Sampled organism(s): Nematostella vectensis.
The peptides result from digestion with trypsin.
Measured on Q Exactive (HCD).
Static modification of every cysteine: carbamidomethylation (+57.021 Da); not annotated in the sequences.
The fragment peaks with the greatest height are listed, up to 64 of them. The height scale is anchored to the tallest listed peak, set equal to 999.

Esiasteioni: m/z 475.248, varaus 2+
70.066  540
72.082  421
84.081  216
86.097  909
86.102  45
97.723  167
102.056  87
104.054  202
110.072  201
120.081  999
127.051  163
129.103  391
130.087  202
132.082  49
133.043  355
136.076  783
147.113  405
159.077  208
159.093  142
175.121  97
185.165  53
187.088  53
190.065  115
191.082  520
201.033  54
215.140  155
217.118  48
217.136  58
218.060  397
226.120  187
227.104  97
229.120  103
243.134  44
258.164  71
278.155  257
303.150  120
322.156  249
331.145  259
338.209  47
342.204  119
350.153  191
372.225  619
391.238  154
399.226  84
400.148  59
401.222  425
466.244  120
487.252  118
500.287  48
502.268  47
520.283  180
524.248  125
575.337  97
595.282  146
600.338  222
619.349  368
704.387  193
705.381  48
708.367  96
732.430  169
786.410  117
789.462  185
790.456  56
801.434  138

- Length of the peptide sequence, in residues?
  Residues: 7.

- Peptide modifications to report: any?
  Modifications to report: none.

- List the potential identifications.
  YWLDPQK
Estimated confidence: 98%
Also possible: none

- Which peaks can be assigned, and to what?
  70.066  Imm-P
84.081  Imm-K-NH3
86.097  Imm-L/I
129.103  y1-H2O+
130.087  y1-NH3+
136.076  Imm-Y
147.113  y1+
159.093  Imm-W
322.156  a2+
350.153  b2+
372.225  y3+
466.244  precursor-H2O++
487.252  y4+
600.338  y5+
786.410  y6+

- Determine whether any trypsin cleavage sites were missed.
  The peptide contains none.

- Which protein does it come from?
  FERM domain-containing protein (NEMVEDRAFT_v1g21807, A7SJJ3), residues 37 to 43.

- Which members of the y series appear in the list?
  y1, y3, y4, y5 and y6.

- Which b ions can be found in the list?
  b2.